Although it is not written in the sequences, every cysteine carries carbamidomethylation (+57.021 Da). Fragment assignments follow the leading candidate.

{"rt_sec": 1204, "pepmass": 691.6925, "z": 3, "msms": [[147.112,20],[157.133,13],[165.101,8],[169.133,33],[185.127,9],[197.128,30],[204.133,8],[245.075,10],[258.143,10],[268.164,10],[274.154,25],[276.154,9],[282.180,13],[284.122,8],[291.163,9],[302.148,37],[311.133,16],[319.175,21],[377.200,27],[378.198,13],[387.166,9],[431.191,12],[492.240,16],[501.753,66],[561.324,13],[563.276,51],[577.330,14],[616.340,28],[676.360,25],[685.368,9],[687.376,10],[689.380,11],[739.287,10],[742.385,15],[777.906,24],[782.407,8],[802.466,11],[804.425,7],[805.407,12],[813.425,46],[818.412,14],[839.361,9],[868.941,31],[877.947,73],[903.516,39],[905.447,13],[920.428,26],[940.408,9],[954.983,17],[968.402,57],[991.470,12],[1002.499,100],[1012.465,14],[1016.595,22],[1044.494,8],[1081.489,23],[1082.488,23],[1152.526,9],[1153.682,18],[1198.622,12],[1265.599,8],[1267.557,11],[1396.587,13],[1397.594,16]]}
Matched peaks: y1 +K = 147.112; y2 +E = 276.154; y3 +T = 377.200; y5 +AL = 561.324; y6 +Q = 689.380; y7 +L = 802.466; y8 +T = 903.516; y9 +L = 1016.595; y10²⁺ +H = 577.330; y12²⁺ +SE = 685.368; y13²⁺ +N = 742.385; y14²⁺ +A = 777.906; y15²⁺ +A = 813.425; y16²⁺ +E = 877.947; b2 +FK[+43.0058] = 319.175; y2-H2O = 258.143; y12-H2O²⁺ = 676.360; y15-H2O²⁺ = 804.425; y16-H2O²⁺ = 868.941; b2-NH3 = 302.148; b3-NH3 = 431.191; internal-AL-CO = 157.133; internal-AL = 185.127
Peptide call: FK[+43.0058]EAANSEHLTLQALTEK - 90%
Modifications: carbamylation on K2 | Precursor error: +0.9 ppm | Explained intensity: 38% | Order not shown by the fragments: F1-K2, S7-E8, A14-L15

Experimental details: Source organism: Canis lupus lupus. The study tests whether an injectable silk fibroin hydrogel containing magnetic nanohydroxyapatite and/or osteogenic growth peptide promotes osteogenic differentiation of canine periodontal ligament stem cells. Proteomics of cells cultured with the different hydrogel formulations was used to identify the signalling pathways involved. Sample conditions: material: periodontal ligament stem cells. Digested with trypsin. Instrument = Q Exactive.